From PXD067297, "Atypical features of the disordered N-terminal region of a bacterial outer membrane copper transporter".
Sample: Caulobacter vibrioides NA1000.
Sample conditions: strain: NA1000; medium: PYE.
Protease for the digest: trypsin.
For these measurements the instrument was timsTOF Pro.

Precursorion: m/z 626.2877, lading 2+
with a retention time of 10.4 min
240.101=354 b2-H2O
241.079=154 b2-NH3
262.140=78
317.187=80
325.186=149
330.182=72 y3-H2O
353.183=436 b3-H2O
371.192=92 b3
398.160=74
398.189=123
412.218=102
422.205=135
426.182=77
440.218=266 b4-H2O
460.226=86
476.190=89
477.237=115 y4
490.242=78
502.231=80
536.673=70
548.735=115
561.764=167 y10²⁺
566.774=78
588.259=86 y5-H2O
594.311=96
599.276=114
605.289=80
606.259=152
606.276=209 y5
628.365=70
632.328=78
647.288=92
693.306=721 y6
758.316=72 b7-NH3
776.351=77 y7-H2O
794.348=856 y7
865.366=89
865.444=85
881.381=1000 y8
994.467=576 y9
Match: EQLSTSEENSK, probability 99%
Molecular formula: C49H82N14O24; Theoretical neutral mass: 1250.5626 Da; Matched intensity: 70%; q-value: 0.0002; Source protein: Alpha-S2-casein (CSN1S2, P02663); Location: 141-151; Taxon: Bos taurus; Measured neutral mass: 1250.561 Da; Order not shown by the fragments: E8-K11